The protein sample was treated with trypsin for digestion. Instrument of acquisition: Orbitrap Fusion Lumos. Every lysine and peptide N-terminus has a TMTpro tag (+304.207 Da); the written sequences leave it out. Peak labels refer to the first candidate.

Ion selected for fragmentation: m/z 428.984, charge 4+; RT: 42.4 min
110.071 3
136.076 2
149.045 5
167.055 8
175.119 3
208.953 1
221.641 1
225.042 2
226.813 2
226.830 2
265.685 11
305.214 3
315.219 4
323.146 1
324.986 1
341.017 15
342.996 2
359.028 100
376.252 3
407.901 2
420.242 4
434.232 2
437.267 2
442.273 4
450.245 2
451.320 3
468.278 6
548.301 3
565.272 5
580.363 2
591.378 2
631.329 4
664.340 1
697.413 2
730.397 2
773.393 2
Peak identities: y1 +R at 175.119; y5 at 631.329; y6 +V at 730.397; y7(2+) +H at 434.232; b1 +D at 420.242; b2 +Q at 548.301; Imm-H at 110.071; cleaved tag at 305.214
Candidates:
#1 DQIGQHVFTAHR (90%)
Modifications: only the fixed ones
Calculated mass: 1711.9079 Da
Share of listed intensity explained: 11%
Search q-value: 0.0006
Measured neutral mass: 1711.907 Da